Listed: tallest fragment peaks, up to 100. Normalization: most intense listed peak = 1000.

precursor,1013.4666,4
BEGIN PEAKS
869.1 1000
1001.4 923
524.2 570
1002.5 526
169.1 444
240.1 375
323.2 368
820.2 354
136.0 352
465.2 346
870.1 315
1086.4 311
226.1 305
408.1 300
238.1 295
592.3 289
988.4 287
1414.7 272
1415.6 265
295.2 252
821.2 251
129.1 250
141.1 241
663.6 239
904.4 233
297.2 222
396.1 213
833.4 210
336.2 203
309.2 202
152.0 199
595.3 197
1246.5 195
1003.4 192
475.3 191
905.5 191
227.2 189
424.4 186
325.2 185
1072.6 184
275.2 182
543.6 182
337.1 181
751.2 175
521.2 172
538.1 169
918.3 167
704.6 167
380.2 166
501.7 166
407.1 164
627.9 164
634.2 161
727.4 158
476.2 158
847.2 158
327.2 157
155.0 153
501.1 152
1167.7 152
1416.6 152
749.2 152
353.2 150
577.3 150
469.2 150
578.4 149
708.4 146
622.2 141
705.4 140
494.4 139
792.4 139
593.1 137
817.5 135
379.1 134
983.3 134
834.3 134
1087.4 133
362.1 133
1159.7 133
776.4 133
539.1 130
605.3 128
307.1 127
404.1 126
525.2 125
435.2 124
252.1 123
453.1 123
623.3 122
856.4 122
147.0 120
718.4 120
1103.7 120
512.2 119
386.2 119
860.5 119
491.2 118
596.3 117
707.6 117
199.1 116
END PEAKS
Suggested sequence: S[+79.9663]PAASGAPQAPAPAALLAGS[+79.9663]PGGDAAPGPAPASSAPAGGEDAEKK [0.95]
Theoretical neutral mass: 4049.8409 Da | Explained intensity: 40% | Source protein: Y-box-binding protein 3 (Ybx3, Q9JKB3) | Protein positions: 33-77 | Measured neutral mass: 4049.837 Da
Labelled peaks: y19(2+) 869.1; y10 1001.4; b7-H3PO4 524.2; y10 13C 1002.5; b10-H3PO4 or y18(2+) 820.2; b12 1086.4; b3-H3PO4 or y4(2+) 238.1; b12-H3PO4 or y22-H2O(2+) 988.4; y15 1414.7; y15 13C 1415.6; y9 904.4; b5-H3PO4 396.1; y8 833.4; b3 336.2; b4-H3PO4 309.2; y13 1246.5; y4 475.3; y11 1072.6; y2 275.2; b10 918.3; b4 407.1; b9 847.2; b7 622.2; y8 13C 834.3; b12 13C 1087.4; y12 1159.7; y7 776.4; y3 404.1; b7-H3PO4 13C 525.2; b6-H3PO4 or y9(2+) 453.1; y1 147.0; y3-H2O 386.2

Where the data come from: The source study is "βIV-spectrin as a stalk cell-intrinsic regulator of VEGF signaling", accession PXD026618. Sample source (organism): Mus musculus. Sample details: material: endothelial cells; extract: phosphopeptide enrichment, TiO2. The instrument in this experiment was Orbitrap Fusion Lumos. Fragment tolerance: 0.5 m/z.